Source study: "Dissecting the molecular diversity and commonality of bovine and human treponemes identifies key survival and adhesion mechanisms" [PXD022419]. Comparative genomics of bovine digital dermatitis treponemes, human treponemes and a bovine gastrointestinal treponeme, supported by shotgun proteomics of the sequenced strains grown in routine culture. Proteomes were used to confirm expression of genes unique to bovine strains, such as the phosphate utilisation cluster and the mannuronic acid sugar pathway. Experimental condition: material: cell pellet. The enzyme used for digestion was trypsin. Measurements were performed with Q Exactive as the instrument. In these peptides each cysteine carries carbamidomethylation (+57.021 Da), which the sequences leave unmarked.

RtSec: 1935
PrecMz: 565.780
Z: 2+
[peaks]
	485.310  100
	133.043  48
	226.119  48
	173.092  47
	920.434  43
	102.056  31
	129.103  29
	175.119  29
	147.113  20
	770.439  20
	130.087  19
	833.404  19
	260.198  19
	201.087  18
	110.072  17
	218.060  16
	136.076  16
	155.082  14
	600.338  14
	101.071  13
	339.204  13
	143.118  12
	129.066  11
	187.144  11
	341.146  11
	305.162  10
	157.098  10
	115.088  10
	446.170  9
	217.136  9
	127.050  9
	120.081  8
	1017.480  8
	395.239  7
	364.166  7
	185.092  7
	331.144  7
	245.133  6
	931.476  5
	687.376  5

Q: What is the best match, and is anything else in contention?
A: AECGIDPQLK (confidence 99%)

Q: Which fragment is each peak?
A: y1 (147.113), y2 (260.198), y4 (485.310), y5 (600.338), y7 (770.439), b2 (201.087), y1-H2O (129.103), y1-NH3 (130.087), a2 (173.092), int(CGI) (331.144), int(PQL) (339.204), int(DPQ) (341.146), int(CGID) (446.170), imm(Q) (101.071), imm(E) (102.056), imm(C(cam)) (133.043)

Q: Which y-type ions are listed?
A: y1, y2, y4, y5 and y7.

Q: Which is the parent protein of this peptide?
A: Valine--tRNA ligase (valS, A0AA87NSA3, Treponema medium), residues 762 to 771.